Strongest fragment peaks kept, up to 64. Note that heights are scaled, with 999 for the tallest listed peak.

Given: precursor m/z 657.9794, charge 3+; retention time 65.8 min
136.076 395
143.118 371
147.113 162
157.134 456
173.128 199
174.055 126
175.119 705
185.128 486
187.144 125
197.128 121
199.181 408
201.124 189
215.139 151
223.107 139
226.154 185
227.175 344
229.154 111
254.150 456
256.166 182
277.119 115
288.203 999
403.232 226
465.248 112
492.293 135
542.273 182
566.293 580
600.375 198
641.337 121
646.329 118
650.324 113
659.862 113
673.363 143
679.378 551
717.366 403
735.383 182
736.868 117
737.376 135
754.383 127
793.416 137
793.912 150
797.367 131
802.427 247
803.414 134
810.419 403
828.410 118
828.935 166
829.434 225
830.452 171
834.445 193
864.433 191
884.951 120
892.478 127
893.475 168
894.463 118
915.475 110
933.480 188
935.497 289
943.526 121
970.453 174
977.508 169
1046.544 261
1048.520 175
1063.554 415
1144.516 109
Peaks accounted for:
175.119,y1 +R
288.203,y2 +I
403.232,y3 +D
566.293,y4 +Y
679.378,y5 +L
810.419,y6 +M
970.453,y7 +C(+57.02)
1144.516,y9 +SS
227.175,b2 +LL
828.410,b8
199.181,a2
136.076,immonium Y
Candidate sequences:
#1 LLATGQEDSSC(+57.02)MLYDIR [near certain]
Error: +4.4 ppm
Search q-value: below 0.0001
Precursor neutral mass: 1970.916 Da

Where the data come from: Species in the dataset: Homo sapiens and Mus musculus. Conditions of this sample: strain: hiPSC-derived induced neurons; material: induced neurons; time: 3 weeks; extract: postsynaptic density fraction. The peptides result from digestion with trypsin. Fragmentation was carried out by HCD, with Q Exactive as the instrument.